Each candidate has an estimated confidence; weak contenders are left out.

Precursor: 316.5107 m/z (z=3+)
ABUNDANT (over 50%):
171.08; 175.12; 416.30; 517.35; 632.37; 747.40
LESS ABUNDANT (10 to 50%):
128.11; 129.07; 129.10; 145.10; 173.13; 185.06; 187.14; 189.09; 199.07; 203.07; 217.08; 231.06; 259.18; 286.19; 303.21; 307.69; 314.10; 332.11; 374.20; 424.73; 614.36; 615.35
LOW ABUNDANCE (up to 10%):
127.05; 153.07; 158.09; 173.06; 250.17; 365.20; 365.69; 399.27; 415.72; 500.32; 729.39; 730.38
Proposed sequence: VTDDTLKR
Confidence: confident
Other candidates: n/a
PTMs: none | Precursor error: +2.0 ppm | Intensity explained: 79% | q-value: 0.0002 | Source protein: Twinkle mtDNA helicase (TWNK, Q96RR1) | Protein positions: 185-192
Identified fragments:
158.09 y1-NH3
173.13 a2
175.12 y1
189.09 int TD-CO
199.07 int TD-H2O
203.07 int DD-CO
217.08 int TD
231.06 int DD
250.17 y4-H2O²⁺
259.18 y4²⁺
286.19 y2-NH3
303.21 y2
307.69 y5-H2O²⁺
314.10 int TDD-H2O
332.11 int TDD
365.20 y6-H2O²⁺
365.69 y6-NH3²⁺
374.20 y6²⁺
399.27 y3-NH3
415.72 y7-H2O²⁺
416.30 y3
424.73 y7²⁺
500.32 y4-NH3
517.35 y4
614.36 y5-H2O
615.35 y5-NH3
632.37 y5
729.39 y6-H2O
730.38 y6-NH3
747.40 y6

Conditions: Species of origin: Homo sapiens. Sample conditions: strain: HEK293T; material: cells; genotype: Flag-YAP with HA-TAK1 overexpression; extract: anti-Flag immunoprecipitate (YAP). Cleaved with trypsin. Acquired on LTQ Orbitrap Elite with HCD.